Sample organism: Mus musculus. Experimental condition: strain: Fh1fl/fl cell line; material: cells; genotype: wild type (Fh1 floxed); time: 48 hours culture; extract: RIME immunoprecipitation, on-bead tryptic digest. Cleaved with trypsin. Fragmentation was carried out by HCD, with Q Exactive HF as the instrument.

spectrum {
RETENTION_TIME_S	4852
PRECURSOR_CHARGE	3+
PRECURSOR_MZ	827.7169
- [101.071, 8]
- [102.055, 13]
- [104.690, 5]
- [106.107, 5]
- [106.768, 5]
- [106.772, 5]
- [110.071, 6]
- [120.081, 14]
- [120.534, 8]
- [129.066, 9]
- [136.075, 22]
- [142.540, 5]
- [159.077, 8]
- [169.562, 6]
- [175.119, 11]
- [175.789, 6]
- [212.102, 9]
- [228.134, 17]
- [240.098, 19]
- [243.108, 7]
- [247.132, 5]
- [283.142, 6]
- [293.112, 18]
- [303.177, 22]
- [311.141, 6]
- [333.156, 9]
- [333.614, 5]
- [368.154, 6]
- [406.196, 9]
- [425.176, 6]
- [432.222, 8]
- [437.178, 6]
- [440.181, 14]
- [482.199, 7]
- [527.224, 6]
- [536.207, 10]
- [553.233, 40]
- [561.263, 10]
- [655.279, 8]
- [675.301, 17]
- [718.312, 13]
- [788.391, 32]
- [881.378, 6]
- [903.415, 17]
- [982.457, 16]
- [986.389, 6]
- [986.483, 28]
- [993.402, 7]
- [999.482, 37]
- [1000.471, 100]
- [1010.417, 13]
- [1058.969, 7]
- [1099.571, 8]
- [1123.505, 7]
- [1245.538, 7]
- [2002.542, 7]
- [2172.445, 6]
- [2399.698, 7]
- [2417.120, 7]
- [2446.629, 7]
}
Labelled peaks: 175.119: y1, 303.177: y2, 432.222: y3, 561.263: y4, 675.301: y5, 788.391: y6, 903.415: y7, 1000.471: y8, 1245.538: y10, 718.312: b6, 881.378: b7, 1010.417: b8, 1123.505: b9, 982.457: y8-H2O, 240.098: b2-H2O, 368.154: b3-H2O, 482.199: b4-H2O, 553.233: b5-H2O, 993.402: b8-NH3, 102.055: a1, 228.134: LN internal, 243.108: QN internal, 283.142: FY-CO internal, 293.112: YE internal, 311.141: FY internal, 333.156: NAF internal, 406.196: YEI internal, 440.181: FYE internal, 101.071: imm. Q, 120.081: imm. F, 136.075: imm. Y
Sequence: EQQNAFYEILNMPN(+0.98)LNEEQR
Posterior probability: 0.95
Other contenders: n/a
Mods: deamidation on N14
Theoretical neutral mass: 2480.1278 Da
Intensity explained: 67%
Cleavages seen: 13 of 19
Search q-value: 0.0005
Organism: Staphylococcus aureus
Observed mass: 2480.129 Da